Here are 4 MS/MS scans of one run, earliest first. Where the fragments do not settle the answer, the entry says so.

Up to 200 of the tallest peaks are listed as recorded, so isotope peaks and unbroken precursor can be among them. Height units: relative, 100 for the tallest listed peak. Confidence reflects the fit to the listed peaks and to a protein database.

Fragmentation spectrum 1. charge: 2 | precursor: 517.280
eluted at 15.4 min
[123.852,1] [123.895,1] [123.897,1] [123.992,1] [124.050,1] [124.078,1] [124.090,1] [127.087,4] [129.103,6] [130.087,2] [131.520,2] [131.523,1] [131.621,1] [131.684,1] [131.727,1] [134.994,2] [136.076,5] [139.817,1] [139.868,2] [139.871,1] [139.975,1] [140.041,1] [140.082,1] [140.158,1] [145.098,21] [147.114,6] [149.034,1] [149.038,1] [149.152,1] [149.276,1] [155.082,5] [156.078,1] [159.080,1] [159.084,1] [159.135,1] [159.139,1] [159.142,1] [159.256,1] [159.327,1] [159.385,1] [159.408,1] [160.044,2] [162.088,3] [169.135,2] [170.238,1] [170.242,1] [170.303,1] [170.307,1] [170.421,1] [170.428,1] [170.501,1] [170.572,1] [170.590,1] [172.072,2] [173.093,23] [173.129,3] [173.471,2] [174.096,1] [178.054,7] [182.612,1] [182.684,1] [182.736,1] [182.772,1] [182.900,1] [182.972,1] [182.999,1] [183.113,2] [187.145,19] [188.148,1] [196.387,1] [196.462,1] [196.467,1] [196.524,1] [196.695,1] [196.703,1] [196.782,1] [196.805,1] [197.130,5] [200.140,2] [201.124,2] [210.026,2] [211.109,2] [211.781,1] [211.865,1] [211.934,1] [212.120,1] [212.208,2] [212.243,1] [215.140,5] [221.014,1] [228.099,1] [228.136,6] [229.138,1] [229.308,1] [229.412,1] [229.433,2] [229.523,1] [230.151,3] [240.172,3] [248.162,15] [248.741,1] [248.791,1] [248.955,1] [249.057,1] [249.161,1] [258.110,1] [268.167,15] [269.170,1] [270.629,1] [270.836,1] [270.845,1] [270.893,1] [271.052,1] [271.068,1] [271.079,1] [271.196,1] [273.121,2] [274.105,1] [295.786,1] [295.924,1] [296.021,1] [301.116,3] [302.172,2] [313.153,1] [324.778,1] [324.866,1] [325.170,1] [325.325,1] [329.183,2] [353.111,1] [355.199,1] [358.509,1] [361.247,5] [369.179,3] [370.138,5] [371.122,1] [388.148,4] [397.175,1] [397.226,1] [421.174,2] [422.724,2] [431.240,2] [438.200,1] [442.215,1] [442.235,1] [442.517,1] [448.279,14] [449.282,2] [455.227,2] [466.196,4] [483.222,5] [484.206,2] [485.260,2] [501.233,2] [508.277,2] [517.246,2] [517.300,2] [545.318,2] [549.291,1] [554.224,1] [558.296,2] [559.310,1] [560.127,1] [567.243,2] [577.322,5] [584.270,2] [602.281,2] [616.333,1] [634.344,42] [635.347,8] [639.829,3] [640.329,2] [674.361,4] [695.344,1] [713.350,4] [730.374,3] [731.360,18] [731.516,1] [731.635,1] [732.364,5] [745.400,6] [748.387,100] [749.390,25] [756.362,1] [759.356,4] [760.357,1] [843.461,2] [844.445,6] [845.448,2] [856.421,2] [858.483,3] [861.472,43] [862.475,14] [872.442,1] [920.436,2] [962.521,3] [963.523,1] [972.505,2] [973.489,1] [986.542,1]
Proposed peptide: ATINGESITK
Estimated confidence: 99%
Annotation: 147.114 is y1, 248.162 is y2, 361.247 is y3, 448.279 is y4, 577.322 is y5, 634.344 is y6, 748.387 is y7, 861.472 is y8, 431.240 is y8++, 962.521 is y9, 173.093 is b2, 129.103 is y1-H2O, 130.087 is y1-NH3, 230.151 is y2-H2O, 559.310 is y5-H2O, 616.333 is y6-H2O, 730.374 is y7-H2O, 731.360 is y7-NH3, 843.461 is y8-H2O, 844.445 is y8-NH3, 422.724 is y8-NH3++, 155.082 is b2-H2O, 268.167 is b3-H2O, 145.098 is a2, 508.277 is precursor-H2O++, 172.072 is internal-NG, 173.129 is internal-SI-CO, 183.113 is internal-SI-H2O, 187.145 is internal-TI-CO, 197.130 is internal-TI-H2O, 200.140 is internal-IN-CO, 201.124 is internal-SI, 215.140 is internal-TI, 228.136 is internal-IN, 274.105 is internal-GES, 301.116 is internal-NGE, 302.172 is internal-SIT, 329.183 is internal-TIN, 388.148 is internal-NGES, 174.096 is b2 iso1, 188.148 is internal-TI-CO iso1, 229.138 is internal-IN iso1, 269.170 is b3-H2O iso1, 449.282 is y4 iso1, 635.347 is y6 iso1, 732.364 is y7-NH3 iso1, 749.390 is y7 iso1, 845.448 is y8-NH3 iso1, 862.475 is y8 iso1, 963.523 is y9 iso1

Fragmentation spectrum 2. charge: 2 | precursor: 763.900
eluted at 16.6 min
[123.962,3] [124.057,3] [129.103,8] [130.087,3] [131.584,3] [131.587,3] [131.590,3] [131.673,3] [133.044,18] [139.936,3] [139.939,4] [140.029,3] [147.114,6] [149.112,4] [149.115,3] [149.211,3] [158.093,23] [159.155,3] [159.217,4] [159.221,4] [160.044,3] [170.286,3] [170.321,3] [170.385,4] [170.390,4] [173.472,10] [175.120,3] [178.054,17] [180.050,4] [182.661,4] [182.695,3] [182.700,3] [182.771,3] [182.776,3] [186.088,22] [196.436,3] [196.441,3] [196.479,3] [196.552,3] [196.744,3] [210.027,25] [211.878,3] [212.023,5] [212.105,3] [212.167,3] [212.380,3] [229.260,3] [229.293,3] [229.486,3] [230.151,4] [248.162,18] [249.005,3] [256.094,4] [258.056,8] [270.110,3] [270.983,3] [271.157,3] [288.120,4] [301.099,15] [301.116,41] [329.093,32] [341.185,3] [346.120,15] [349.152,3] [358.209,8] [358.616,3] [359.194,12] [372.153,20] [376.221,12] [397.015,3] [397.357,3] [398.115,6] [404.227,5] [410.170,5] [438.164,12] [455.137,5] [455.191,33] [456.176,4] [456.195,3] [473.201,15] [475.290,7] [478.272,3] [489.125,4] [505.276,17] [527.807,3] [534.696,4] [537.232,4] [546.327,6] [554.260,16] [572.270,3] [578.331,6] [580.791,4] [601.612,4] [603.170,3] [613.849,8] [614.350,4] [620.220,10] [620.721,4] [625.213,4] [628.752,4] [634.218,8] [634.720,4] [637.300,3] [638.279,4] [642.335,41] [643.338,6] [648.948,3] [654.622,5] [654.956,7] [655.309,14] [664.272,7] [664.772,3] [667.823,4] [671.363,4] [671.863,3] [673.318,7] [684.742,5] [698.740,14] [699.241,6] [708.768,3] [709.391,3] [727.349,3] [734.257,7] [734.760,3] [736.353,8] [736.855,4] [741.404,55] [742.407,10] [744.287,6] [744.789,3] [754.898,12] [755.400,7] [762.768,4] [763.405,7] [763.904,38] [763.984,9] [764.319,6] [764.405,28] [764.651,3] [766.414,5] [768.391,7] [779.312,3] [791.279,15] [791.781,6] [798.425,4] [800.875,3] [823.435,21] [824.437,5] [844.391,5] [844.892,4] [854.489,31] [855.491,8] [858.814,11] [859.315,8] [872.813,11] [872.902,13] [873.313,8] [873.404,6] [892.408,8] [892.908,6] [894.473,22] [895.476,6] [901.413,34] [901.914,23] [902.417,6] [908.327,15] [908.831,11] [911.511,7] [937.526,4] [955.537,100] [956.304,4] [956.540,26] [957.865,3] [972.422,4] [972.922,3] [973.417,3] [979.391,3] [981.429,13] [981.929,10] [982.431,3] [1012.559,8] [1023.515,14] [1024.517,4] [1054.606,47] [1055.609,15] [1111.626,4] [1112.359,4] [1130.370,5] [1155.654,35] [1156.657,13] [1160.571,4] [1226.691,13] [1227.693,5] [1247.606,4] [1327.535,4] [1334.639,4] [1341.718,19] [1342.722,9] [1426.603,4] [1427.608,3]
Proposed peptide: [Carbamidomethyl]-GADATVTIVHTQTR
Estimated confidence: 70%
Annotation: 175.120 is y1, 404.227 is y3, 505.276 is y4, 642.335 is y5, 741.404 is y6, 854.489 is y7, 955.537 is y8, 478.272 is y8++, 1054.606 is y9, 527.807 is y9++, 1155.654 is y10, 578.331 is y10++, 1226.691 is y11, 613.849 is y11++, 1341.718 is y12, 671.363 is y12++, 186.088 is b2, 301.116 is b3, 372.153 is b4, 473.201 is b5, 572.270 is b6, 673.318 is b7, 937.526 is y8-H2O, 455.191 is b5-H2O, 554.260 is b6-H2O, 655.309 is b7-H2O, 768.391 is b8-H2O, 158.093 is a2, 754.898 is precursor-H2O++, 763.904 is precursor++, 270.110 is internal-DAT-H2O, 288.120 is internal-DAT, 456.195 is b5-H2O iso1, 614.350 is y11++ iso1, 643.338 is y5 iso1, 671.863 is y12++ iso1, 742.407 is y6 iso1, 755.400 is precursor-H2O++ iso1, 764.405 is precursor++ iso1, 855.491 is y7 iso1, 956.540 is y8 iso1, 1055.609 is y9 iso1, 1156.657 is y10 iso1, 1227.693 is y11 iso1, 1342.722 is y12 iso1

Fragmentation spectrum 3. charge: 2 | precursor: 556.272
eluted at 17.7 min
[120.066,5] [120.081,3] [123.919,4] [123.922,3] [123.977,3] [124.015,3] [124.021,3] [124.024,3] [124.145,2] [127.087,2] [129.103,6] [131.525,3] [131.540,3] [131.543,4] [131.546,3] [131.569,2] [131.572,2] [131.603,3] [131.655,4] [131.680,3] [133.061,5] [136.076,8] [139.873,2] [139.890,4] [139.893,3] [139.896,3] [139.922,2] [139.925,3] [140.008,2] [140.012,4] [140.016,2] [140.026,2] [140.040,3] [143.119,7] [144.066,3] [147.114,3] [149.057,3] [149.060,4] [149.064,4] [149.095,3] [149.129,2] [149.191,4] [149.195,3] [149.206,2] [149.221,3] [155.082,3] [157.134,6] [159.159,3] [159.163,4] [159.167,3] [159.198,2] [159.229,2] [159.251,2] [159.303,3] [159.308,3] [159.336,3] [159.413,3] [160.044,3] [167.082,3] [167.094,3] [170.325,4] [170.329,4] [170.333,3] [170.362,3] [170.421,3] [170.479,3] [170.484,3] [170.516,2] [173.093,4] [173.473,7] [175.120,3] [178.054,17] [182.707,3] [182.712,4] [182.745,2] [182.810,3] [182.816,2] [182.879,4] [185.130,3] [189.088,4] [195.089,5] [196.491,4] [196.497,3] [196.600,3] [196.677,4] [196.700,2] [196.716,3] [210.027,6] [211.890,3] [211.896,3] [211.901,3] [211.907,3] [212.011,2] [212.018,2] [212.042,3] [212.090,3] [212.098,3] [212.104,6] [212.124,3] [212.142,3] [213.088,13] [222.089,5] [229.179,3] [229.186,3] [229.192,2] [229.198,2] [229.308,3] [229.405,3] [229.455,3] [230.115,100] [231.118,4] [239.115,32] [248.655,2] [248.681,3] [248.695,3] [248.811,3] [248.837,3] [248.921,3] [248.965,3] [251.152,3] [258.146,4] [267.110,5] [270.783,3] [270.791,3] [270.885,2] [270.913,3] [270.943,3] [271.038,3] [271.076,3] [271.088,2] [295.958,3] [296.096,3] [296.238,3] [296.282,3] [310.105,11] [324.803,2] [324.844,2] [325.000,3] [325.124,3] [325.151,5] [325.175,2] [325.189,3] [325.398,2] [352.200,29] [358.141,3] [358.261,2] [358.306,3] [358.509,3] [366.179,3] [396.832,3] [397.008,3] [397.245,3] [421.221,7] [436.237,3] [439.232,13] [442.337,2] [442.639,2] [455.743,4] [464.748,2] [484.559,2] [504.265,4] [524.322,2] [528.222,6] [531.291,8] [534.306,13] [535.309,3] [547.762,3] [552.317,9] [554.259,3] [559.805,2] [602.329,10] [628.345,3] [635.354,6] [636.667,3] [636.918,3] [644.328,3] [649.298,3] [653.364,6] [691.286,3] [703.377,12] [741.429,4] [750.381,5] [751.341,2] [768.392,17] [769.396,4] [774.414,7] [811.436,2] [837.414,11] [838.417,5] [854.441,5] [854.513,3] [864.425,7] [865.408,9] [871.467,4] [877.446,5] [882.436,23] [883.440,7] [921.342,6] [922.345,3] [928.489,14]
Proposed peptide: THLSLTDNPN
Estimated confidence: 99%
Annotation: 133.061 is y1, 230.115 is y2, 239.115 is b2, 352.200 is b3, 439.232 is b4, 552.317 is b5, 653.364 is b6, 768.392 is b7, 882.436 is b8, 212.104 is y2-H2O, 213.088 is y2-NH3, 421.221 is b4-H2O, 534.306 is b5-H2O, 635.354 is b6-H2O, 750.381 is b7-H2O, 864.425 is b8-H2O, 865.408 is b8-NH3, 524.322 is a5, 854.441 is a8, 547.762 is precursor-NH3++, 251.152 is internal-HL, 231.118 is y2 iso1, 535.309 is b5-H2O iso1, 769.396 is b7 iso1, 883.440 is b8 iso1

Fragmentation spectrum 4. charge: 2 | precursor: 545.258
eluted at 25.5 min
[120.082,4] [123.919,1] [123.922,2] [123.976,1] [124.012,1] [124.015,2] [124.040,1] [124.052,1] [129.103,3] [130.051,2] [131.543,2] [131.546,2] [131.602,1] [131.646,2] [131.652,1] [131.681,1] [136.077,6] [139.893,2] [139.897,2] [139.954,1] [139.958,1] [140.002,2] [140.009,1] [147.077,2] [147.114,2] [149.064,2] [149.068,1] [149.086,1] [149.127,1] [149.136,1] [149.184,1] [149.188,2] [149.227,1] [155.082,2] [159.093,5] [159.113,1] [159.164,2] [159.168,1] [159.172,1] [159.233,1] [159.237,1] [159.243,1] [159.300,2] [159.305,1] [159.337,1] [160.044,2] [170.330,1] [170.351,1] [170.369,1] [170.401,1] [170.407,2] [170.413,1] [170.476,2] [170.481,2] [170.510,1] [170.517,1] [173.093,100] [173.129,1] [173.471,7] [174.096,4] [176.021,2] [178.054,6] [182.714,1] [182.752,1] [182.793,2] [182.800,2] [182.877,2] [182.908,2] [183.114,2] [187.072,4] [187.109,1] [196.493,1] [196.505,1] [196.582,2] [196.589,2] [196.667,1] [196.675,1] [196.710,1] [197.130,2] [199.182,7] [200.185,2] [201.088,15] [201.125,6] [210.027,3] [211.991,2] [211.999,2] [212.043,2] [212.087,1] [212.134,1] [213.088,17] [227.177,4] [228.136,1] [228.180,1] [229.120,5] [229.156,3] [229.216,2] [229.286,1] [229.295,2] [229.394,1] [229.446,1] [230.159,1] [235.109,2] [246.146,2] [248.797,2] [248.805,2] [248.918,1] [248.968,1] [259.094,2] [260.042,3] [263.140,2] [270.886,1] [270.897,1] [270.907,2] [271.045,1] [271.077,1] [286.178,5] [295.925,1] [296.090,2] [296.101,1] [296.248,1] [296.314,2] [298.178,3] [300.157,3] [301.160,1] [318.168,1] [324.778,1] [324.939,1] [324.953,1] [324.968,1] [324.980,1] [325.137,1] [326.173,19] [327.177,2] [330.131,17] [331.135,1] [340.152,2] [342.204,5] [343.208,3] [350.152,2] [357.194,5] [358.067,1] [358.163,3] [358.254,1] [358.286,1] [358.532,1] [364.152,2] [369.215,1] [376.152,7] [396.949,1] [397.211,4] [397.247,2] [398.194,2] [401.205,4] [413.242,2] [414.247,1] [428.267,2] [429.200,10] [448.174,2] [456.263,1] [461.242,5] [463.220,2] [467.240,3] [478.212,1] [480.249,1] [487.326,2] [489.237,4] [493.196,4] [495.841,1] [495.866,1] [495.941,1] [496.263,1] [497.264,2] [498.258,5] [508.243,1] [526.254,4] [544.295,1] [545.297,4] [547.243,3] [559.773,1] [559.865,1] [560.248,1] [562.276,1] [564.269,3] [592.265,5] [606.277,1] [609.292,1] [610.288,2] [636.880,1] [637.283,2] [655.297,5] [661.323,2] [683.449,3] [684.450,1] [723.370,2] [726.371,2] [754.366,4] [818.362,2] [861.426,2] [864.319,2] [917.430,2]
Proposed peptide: AEEVYPDLPG
Estimated confidence: 99%
Annotation: 173.093 is y2, 286.178 is y3, 401.205 is y4, 498.258 is y5, 661.323 is y6, 201.088 is b2, 330.131 is b3, 429.200 is b4, 592.265 is b5, 917.430 is b8, 155.082 is y2-H2O, 480.249 is y5-H2O, 564.269 is a5, 326.173 is internal-PDL, 340.152 is internal-EEV-H2O, 358.163 is internal-EEV, 376.152 is internal-YPD, 489.237 is internal-EVYP, 136.077 is imm. Y, 174.096 is y2 iso1, 327.177 is internal-PDL iso1, 331.135 is b3 iso1

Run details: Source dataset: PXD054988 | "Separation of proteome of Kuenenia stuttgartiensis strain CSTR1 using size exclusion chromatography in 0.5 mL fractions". The sample was obtained from Candidatus Kuenenia stuttgartensis. Cell extract of the anammox bacterium Kuenenia stuttgartiensis strain CSTR1 was separated by size exclusion chromatography into 0.5 mL fractions. Each fraction and the crude extract were analysed by shotgun proteomics to map protein elution profiles. Sample conditions: run type: fraction series; strain: CSTR1; material: cell extract; extract: size exclusion fraction F17 (0.5 mL); fraction: F17. Proteolysis was carried out with trypsin. The measurements used Orbitrap Fusion as the mass spectrometer and HCD for fragmentation.